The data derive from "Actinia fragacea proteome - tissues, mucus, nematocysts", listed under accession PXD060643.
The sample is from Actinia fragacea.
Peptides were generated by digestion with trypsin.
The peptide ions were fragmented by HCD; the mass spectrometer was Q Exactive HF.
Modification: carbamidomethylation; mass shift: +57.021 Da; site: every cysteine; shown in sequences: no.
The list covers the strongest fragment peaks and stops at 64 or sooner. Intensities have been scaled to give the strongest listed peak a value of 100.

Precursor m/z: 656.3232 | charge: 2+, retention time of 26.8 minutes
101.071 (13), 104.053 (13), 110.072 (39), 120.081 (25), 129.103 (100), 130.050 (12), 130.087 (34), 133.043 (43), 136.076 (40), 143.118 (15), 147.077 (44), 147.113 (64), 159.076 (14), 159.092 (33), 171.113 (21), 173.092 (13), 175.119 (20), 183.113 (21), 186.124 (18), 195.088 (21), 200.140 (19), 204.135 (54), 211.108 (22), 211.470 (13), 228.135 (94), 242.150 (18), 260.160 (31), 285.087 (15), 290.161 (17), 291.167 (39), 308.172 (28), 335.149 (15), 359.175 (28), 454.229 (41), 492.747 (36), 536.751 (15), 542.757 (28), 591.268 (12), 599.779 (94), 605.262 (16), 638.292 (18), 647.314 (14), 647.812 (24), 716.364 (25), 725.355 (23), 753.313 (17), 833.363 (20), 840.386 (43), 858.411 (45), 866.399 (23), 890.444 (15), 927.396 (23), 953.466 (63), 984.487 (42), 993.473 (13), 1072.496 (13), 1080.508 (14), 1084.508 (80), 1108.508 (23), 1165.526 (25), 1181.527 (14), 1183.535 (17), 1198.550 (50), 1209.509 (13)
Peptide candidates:
1. INMLDRDYSGK 0.99
Elemental formula: C55H90N16O19S | Monoisotopic mass: 1310.6289 Da | Precursor mass error: +2.3 ppm | Explained intensity: 59% | Bonds covered: 9 of 10 | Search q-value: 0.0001 | Observed mass: 1310.632 Da | Peptide ends: one end was not made by the enzyme
Fragment matches: 104.053 = Imm-M; 129.103 = y1-H2O; 130.087 = y1-NH3; 136.076 = Imm-Y; 147.113 = y1; 186.124 = y2-H2O; 200.140 = a2; 204.135 = y2; 211.108 = b2-NH3; 228.135 = b2; 291.167 = y3; 359.175 = b3; 454.229 = y4; 542.757 = y9(2+); 591.268 = y10-NH3(2+); 599.779 = y10(2+); 647.314 = parent-H2O(2+); 647.812 = parent-NH3(2+); 725.355 = y6; 840.386 = y7; 858.411 = b7; 953.466 = y8; 1080.508 = a9; 1084.508 = y9; 1108.508 = b9; 1165.526 = b10; 1181.527 = y10-NH3; 1198.550 = y10